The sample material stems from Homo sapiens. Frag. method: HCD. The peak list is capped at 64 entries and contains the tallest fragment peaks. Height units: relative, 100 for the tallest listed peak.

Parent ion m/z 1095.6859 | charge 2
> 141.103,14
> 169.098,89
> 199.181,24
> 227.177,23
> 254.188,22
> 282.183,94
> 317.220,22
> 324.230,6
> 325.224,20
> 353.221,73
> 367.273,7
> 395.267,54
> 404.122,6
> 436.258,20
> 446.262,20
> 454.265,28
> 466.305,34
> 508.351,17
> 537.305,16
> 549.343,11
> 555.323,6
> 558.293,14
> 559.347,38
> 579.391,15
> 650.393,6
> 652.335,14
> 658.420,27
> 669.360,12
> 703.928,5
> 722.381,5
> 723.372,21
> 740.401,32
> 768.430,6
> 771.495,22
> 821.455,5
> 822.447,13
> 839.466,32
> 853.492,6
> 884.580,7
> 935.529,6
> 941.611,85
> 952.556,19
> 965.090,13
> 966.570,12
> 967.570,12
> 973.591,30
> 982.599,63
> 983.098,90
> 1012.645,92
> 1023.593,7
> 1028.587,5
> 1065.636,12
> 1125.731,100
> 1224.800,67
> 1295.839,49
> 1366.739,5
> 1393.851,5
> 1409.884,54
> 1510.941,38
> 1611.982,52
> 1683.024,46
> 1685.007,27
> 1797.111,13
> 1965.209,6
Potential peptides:
* IIPAIATTNAVIAGLIVLEGLK	99%
Modified residues: none
Error: +7.9 ppm
From protein: SUMO-activating enzyme subunit 2 (UBA2, Q9UBT2)
Residues: 383-404
Species: Homo sapiens
Precursor neutral mass: 2189.357 Da
Order not shown by the fragments: G20-K22
Peak annotations: y3 (317.22); y4 (446.26); y5 (559.35); y6 (658.42); y7 (771.50); y8 (884.58); y9 (941.61); y10 (1012.65); y11 (1125.73); y12 (1224.80); y13 (1295.84); y14 (1409.88); y15 (1510.94); y16 (1611.98); y17 (1683.02); y20²⁺ (982.60); b2 (227.18); b3 (324.23); b4 (395.27); b5 (508.35); b6 (579.39); b10 (966.57); b11 (1065.64); y20-H2O²⁺ (973.59); a2 (199.18); a4 (367.27); internal-PA-CO (141.10); internal-PA (169.10); internal-IPA (282.18); internal-PAIA (353.22); internal-PAIAT (454.27); b10 isotope (967.57); y20²⁺ isotope (983.10)